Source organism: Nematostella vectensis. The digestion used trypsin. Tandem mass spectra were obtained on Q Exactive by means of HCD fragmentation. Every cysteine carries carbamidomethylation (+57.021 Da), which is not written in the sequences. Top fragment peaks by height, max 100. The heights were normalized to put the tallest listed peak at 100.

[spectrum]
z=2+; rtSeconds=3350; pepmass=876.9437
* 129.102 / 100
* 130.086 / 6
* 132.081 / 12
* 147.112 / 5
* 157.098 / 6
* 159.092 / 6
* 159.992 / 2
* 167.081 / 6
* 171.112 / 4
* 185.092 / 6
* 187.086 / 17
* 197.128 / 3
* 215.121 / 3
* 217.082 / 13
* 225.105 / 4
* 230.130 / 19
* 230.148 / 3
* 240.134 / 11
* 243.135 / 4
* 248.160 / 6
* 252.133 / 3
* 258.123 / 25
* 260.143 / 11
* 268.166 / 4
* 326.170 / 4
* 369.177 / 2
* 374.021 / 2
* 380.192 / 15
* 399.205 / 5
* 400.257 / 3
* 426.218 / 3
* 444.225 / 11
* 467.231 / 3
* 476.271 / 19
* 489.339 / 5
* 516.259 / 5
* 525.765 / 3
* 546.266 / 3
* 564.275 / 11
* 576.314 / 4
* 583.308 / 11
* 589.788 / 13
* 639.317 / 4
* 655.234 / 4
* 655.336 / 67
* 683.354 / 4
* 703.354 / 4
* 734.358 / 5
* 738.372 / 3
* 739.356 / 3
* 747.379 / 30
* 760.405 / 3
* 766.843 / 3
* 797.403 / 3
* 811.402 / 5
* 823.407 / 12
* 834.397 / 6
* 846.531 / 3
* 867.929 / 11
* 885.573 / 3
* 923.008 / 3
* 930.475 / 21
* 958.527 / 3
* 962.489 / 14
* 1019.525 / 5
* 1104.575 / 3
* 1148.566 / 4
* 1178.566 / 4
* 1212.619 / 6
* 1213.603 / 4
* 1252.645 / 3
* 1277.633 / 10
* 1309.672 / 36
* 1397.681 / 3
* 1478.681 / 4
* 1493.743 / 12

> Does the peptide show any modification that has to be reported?
No, nothing to report.

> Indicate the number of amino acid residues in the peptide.
Its length is 16 residues.

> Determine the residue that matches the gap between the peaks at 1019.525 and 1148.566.
Observed difference: 129.041. Matching residue: glutamate (E). Residue mass: 129.043.

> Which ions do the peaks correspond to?
ion	m/z
y4	476.27
y6 +EE	734.36
y8 +PV	930.48
y11 +PGQ	1212.62
y12 +P	1309.67
y12^2+	655.34
y14 +PS	1493.74
y14^2+	747.38
b2 +KM	260.14
b4 +PS	444.23
b8	823.41
b10 +PV	1019.53
b11 +E	1148.57
b12 +E	1277.63
b12^2+	639.32
b13^2+ +K	703.35
b15^2+ +SE	811.40
y2-18	243.14
b4-18	426.22
b14-17^2+	738.37
parent-18^2+	867.93
internal-PPG	252.13
internal-PVE	326.17
internal-PPGQ	380.19
internal-PSPPGQ	564.28
internal-PPGQPV	576.31
internal-PVEEK	583.31

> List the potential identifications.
{"KMPSPPGQPVEEKSEL": "near certain, 99%"}